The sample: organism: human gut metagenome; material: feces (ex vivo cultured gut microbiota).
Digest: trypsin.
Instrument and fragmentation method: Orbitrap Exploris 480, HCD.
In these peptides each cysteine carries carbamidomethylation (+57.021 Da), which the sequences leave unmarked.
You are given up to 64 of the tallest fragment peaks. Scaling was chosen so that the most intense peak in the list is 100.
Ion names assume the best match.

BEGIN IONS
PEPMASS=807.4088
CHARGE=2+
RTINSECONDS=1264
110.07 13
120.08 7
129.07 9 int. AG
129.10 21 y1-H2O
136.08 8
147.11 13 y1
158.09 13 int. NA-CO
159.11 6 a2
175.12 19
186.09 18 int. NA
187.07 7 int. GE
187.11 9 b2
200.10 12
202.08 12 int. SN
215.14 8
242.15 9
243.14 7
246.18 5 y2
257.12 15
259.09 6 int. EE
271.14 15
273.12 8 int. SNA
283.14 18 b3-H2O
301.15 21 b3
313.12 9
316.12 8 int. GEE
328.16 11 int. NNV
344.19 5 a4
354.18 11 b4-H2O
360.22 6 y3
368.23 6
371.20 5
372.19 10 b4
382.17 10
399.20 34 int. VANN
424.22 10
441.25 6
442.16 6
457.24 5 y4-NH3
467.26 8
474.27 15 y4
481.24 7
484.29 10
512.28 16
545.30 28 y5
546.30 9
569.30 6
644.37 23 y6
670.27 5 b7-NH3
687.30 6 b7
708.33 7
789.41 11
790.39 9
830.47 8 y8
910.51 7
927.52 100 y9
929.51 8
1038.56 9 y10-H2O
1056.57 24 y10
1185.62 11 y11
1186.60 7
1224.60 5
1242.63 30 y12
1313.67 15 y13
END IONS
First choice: VSNAGEEPSVVANNVK
Confidence in the match: very strong
Error: -1.6 ppm
Matched intensity: 66%
Bonds covered: 13 of 15
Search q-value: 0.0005